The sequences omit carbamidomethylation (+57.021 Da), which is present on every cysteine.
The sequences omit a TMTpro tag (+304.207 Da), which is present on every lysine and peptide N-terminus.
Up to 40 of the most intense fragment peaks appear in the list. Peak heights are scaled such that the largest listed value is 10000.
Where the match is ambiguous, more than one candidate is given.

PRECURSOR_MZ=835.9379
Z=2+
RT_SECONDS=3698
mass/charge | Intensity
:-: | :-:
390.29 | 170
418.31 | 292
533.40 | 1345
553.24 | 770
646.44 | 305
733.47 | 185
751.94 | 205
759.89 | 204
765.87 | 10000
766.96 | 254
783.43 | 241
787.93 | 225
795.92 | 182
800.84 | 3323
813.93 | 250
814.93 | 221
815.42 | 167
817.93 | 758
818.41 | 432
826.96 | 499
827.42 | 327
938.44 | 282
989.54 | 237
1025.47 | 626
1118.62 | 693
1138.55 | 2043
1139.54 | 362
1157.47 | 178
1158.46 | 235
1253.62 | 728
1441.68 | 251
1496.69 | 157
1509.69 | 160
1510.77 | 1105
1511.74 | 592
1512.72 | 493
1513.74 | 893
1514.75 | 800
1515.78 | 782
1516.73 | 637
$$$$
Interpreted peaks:
| m/z | ion |
|---|---|
| 553.24 | y5 |
| 938.44 | y9 |
| 1025.47 | y10 |
| 1138.55 | y11 |
| 1253.62 | y12 |
| 418.31 | b1 |
| 533.40 | b2 |
| 646.44 | b3 |
| 733.47 | b4 |
| 989.54 | b7 |
| 1118.62 | b8 |
| 1496.69 | b12 |
| 390.29 | a1 |
| 826.96 | precursor-H2O++ |
| 1139.54 | y11 isotope |
ID: LDLSGAQEGGTYR
Confidence: high
Alternatives: none found
Elemental formula: C65[13C]7H116N18[15N]2O25
Error: +1.0 ppm
Cleavages seen: 7 of 12
Protein match: Aminopeptidase N (KY5_2782, A0A291Q7N3)
Position in protein: 27-39
Protein's organism: Streptomyces formicae
Measured neutral mass: 1669.861 Da

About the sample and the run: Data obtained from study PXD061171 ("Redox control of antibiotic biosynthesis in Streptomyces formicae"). The sample was sourced from Streptomyces formicae. Conditions of this sample: material: whole-cell biomass; medium: SFM agar; time: 5 days growth. Peptides were generated by digestion with trypsin. Note that the data were acquired on Orbitrap Eclipse with CID fragmentation. Fragments were measured at unit resolution, so match them within 0.5 m/z.